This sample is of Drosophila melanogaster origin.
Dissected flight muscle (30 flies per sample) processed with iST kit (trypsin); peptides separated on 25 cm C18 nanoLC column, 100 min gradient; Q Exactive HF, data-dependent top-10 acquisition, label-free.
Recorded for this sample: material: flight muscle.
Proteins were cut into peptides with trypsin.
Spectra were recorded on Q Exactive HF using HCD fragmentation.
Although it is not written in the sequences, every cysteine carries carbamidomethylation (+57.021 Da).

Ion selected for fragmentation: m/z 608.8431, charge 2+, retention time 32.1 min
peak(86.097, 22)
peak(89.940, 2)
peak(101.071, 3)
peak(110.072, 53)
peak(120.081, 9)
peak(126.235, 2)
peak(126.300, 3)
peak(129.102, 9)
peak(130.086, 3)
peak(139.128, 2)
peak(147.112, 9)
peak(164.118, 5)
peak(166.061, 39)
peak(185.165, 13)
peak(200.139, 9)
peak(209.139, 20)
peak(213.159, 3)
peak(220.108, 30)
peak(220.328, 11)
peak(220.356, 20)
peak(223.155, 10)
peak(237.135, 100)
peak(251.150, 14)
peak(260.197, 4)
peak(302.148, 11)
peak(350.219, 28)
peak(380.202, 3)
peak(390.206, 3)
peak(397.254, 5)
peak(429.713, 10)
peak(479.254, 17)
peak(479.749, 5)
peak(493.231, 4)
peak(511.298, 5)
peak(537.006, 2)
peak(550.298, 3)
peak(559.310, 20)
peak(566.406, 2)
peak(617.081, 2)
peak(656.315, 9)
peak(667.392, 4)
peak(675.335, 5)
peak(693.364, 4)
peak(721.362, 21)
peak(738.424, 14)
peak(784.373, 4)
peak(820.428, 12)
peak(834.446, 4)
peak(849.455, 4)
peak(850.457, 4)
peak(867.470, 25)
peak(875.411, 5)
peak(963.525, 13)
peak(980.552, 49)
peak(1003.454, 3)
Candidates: {"VHLEAGVNHIK": "firm"}
Chemical formula: C54H89N17O15
Error: -0.6 ppm
Share of listed intensity explained: 64%
Bonds covered: 9 of 10
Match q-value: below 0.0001
Protein: Larval serum protein 2 (Lsp2, Q24388)
Location: 555-565
Organism: Drosophila melanogaster
Precursor neutral mass: 1215.672 Da
Order not fixed by the main ion series: G6-V7
Marked peaks:
ion	m/z
y1	147.112
y2	260.197
y3	397.254
y4	511.298
y6	667.392
y7	738.424
y8	867.470
y9	980.552
y10^2	559.310
b2	237.135
b3	350.219
b4	479.254
b5	550.298
b8	820.428
y1-H2O	129.102
y1-NH3	130.086
y8-H2O	849.455
y9-NH3	963.525
a2	209.139
internal HL-CO	223.155
internal HL	251.150
immonium L/I	86.097
immonium H	110.072